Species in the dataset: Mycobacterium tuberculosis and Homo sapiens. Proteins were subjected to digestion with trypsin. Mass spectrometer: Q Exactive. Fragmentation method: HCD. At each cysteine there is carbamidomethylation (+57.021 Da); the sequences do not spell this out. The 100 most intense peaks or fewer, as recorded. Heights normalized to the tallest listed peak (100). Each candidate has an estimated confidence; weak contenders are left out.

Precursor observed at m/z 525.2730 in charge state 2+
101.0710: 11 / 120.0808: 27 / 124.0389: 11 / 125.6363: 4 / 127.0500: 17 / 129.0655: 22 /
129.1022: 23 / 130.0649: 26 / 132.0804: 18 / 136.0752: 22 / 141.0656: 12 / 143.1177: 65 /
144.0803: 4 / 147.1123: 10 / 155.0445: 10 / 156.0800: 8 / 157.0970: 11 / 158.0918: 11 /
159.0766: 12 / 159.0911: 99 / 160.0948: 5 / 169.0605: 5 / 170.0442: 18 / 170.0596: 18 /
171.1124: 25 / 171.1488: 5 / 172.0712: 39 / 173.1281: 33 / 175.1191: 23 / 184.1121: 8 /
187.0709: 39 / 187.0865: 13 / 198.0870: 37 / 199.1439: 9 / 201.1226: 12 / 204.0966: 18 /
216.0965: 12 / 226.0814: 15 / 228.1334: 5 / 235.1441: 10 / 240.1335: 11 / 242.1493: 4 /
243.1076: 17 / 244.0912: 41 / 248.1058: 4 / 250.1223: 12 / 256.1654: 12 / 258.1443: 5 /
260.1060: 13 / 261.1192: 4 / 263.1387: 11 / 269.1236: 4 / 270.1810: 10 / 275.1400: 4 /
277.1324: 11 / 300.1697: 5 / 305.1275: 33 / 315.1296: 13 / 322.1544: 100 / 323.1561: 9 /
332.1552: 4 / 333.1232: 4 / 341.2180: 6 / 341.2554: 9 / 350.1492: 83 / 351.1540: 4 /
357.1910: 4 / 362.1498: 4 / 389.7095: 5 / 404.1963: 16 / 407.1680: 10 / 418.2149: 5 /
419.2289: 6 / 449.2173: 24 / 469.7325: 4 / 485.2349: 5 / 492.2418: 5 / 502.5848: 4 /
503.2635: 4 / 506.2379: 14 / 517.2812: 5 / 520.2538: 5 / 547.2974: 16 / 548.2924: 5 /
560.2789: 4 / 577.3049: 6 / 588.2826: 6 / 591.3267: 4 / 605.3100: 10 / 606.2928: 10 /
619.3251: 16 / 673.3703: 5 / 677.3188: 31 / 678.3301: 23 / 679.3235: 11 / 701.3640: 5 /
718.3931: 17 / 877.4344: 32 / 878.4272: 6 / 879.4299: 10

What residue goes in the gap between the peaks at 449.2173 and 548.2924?
The peaks are 99.0751 apart, matching valine (V) with residue mass 99.0684.

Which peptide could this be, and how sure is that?
* WYVVGLAGNA (confidence 99%)

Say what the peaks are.
204.10 (y2); 261.12 (y3); 332.16 (y4); 350.15 (b2); 449.22 (b3); 548.29 (b4); 605.31 (b5); 718.39 (b6); 187.07 (y2-NH3); 243.11 (y3-H2O); 244.09 (y3-NH3); 315.13 (y4-NH3); 485.23 (y6-NH3); 322.15 (a2); 242.15 (int. GLA); 256.17 (int. VVG); 270.18 (int. VGL); 341.22 (int. VGLA); 419.23 (int. YVVG); 136.08 (Imm-Y); 159.09 (Imm-W); 160.09 (Imm-W iso1); 323.16 (a2 iso1); 351.15 (b2 iso1)

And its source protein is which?
Neutrophil gelatinase-associated lipocalin (LCN2, P80188, Homo sapiens), residues 51 to 60.

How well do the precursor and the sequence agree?
Error in ppm: -2.6 (calculated m/z 525.2744).

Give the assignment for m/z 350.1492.
The peak at m/z 350.1492 is the ion b2, which here means the first 2 residues (WY), charge 1+.

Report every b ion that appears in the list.
b2, b3, b4, b5 and b6.